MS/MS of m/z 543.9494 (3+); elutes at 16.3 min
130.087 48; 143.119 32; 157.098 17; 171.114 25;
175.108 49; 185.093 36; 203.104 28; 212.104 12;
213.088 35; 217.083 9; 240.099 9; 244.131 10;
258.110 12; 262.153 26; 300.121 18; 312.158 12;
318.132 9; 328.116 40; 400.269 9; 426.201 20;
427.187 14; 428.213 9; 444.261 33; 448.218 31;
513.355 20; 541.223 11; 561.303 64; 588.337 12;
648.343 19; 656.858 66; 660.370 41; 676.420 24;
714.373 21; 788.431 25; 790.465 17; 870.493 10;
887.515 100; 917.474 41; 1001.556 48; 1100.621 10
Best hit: TTDPDVNPNYIRPK [0.99]
PTMs: none | Elemental formula: C71H112N20O24 | Error: +6.5 ppm | Matched intensity: 66% | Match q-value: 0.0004 | Observed mass: 1628.826 Da | Termini: one end was not made by the enzyme | Order not shown by the fragments: P4-D5, R12-K14
Assigned peaks: y1-NH3 at 130.087, a2 at 175.108, b2-H2O at 185.093, b2 at 203.104, int NP at 212.104, int DP at 213.088, int TD at 217.083, b3-H2O at 300.121, int PDV at 312.158, b3 at 318.132, int DPD at 328.116, y3 at 400.269, int PDVN at 426.201, int DPDV at 427.187, y7++ at 444.261, y4 at 513.355, y11-NH3++ at 648.343, y11++ at 656.858, y5 at 676.420, y12++ at 714.373, y6 at 790.465, y7-NH3 at 870.493, y7 at 887.515, y8 at 1001.556, y9 at 1100.621

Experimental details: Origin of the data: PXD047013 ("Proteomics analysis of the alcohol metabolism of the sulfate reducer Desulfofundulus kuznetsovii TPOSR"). The specimen is from Desulfofundulus sp. TPOSR. Conditions of this sample: strain: TPOSR (DSM 110707); genome: GCF_011393055.1; material: cells; treatment: methanol (20 mM) as electron donor; time: mid-exponential phase. Proteolysis was carried out with trypsin. Tandem mass spectra were obtained on Orbitrap Exploris 480 by means of HCD fragmentation.